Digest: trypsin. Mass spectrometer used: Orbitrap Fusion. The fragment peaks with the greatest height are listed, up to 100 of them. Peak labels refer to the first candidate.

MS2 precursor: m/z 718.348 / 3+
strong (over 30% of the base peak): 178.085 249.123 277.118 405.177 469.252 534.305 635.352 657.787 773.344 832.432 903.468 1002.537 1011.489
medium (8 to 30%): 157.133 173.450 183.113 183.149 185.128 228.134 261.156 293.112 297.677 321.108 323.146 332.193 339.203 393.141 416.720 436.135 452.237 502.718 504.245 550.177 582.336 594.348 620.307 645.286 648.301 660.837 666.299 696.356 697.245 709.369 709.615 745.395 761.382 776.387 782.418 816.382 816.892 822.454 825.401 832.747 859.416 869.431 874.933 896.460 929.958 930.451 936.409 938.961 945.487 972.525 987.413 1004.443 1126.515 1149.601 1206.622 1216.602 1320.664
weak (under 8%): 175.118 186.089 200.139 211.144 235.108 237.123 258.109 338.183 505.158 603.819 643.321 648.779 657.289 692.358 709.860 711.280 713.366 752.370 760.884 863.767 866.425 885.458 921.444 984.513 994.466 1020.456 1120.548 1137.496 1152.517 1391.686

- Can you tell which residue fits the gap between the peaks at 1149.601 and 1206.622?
  The separation is 57.021, consistent with glycine (G) at residue mass 57.021.

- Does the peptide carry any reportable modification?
  None.

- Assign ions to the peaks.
  186.09 -> internal AN; 200.14 -> internal QV-CO; 228.13 -> internal QV; 249.12 -> a2; 258.11 -> internal EQ; 261.16 -> y3; 277.12 -> b2; 323.15 -> internal HAGG; 332.19 -> y4; 405.18 -> b3; 416.72 -> y8 2+; 452.24 -> y9 2+; 469.25 -> y5; 504.25 -> b4; 582.34 -> y6; 603.82 -> y12 2+; 660.84 -> y13 2+; 696.36 -> y14 2+; 745.40 -> y7; 752.37 -> y15-NH3 2+; 760.88 -> y15 2+; 761.38 -> y15 2+ isotope; 816.89 -> y16-NH3 2+; 825.40 -> y16 2+; 832.43 -> y8; 866.43 -> y17-NH3 2+; 874.93 -> y17 2+; 885.46 -> y9-H2O; 903.47 -> y9; 929.96 -> y18-H2O 2+; 930.45 -> y18-NH3 2+; 938.96 -> y18 2+; 987.41 -> b9-NH3; 1002.54 -> y10; 1149.60 -> y11; 1206.62 -> y12; 1320.66 -> y13

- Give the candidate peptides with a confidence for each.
  FEQVEEANGFVASYIHAGGK (high)